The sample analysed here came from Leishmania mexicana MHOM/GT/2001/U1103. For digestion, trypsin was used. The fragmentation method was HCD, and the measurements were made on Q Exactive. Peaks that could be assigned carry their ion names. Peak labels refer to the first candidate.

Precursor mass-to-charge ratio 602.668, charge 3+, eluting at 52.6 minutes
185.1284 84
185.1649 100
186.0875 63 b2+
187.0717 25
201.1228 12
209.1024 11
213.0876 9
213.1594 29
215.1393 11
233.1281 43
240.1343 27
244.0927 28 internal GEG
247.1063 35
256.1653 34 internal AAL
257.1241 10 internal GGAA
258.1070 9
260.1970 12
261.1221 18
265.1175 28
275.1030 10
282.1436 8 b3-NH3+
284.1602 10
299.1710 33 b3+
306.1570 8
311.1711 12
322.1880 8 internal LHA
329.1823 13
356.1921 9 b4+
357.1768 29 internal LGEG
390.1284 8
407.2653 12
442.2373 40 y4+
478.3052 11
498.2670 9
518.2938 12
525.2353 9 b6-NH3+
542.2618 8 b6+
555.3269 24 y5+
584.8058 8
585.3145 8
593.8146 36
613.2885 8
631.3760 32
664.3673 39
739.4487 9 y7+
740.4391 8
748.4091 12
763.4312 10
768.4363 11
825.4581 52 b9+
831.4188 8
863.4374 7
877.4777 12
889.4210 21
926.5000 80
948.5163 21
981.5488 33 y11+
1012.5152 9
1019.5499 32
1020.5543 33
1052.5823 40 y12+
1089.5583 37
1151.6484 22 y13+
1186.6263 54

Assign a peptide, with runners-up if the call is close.
NALGEGIVAGGGAALLHASK
Probability correct: 99%
Close rivals: none
Further peaks fit a co-eluting peptide: VIEYDPYTGHLTLER/3 at m/z 602.64, with b2+ at 213.1594, y4+ at 518.2938, y5+ at 631.3760, y6+ at 768.4363, y8+ at 926.5000, y10+ at 1186.6263